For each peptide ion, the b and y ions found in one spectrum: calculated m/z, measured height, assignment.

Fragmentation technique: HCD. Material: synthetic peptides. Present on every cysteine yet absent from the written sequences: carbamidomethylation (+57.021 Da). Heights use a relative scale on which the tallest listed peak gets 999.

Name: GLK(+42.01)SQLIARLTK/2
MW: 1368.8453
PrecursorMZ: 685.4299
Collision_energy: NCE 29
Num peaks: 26
147.113 300 y1
171.113 120 b2
248.160 230 y2
341.218 709 b3
361.245 80 y3
428.250 100 b4
505.311 220 b9(2+)
515.324 70 y9(2+)
517.346 190 y4
556.309 50 b5
561.853 50 b10(2+)
588.383 470 y5
600.377 949 y10(2+)
612.377 150 b11(2+)
656.919 90 y11(2+)
669.393 170 b6
701.467 470 y6
782.477 110 b7
814.551 440 y7
853.514 40 b8
942.609 310 y8
1009.615 120 b9
1029.641 999 y9
1122.699 190 b10
1199.747 120 y10
1223.747 220 b11

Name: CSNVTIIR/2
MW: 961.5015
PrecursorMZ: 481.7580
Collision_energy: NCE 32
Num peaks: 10
175.119 250 y1
248.070 280 b2
288.203 180 y2
362.113 260 b3
401.287 270 y3
461.181 50 b4
502.335 999 y4
601.403 410 y5
715.446 789 y6
802.478 410 y7

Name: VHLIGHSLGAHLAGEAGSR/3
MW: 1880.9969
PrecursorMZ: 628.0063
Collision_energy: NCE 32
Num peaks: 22
175.119 70 y1
237.135 899 b2
350.219 549 b3
390.210 170 y4
449.230 140 y9(2+)
561.812 190 b11(2+)
569.802 40 y12(2+)
576.274 270 y6
613.318 150 y13(2+)
618.354 130 b12(2+)
647.311 639 y7
681.847 180 y14(2+)
710.358 619 y15(2+)
760.395 450 y8
766.900 719 y16(2+)
823.442 999 y17(2+)
897.454 260 y9
968.491 60 y10
985.558 210 b10
1025.512 280 y11
1138.596 150 y12
1225.628 220 y13

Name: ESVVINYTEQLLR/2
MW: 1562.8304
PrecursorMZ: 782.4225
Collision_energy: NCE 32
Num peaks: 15
175.119 110 y1
217.082 150 b2
288.203 60 y2
316.150 450 b3
401.287 50 y3
415.219 210 b4
528.303 20 b5
529.346 100 y4
658.388 110 y5
759.436 320 y6
922.499 330 y7
1036.542 999 y8
1149.626 799 y9
1248.695 290 y10
1347.763 30 y11